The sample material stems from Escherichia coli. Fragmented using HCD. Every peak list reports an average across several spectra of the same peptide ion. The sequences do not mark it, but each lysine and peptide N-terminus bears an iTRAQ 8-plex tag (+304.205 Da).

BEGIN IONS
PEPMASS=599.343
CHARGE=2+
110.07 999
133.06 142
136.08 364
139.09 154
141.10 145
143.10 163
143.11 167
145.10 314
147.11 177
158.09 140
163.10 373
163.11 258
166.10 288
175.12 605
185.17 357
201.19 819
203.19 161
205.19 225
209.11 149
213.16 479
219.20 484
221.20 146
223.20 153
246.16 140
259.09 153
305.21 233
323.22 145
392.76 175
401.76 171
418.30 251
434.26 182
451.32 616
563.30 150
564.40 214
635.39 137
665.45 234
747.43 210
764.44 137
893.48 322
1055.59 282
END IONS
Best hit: EELAYLR
Estimated probability: 0.99
PTMs: only the fixed ones; Order not fixed by the main ion series: L3-A4, Y5-L6
Fragment annotation: y1 = 175.12 | y5 = 635.39 | y6 = 764.44 | b1 = 434.26 | b2 = 563.30 | b4 = 747.43 | y1-NH3 = 158.09 | imm Y = 136.08 | tag ion = 305.21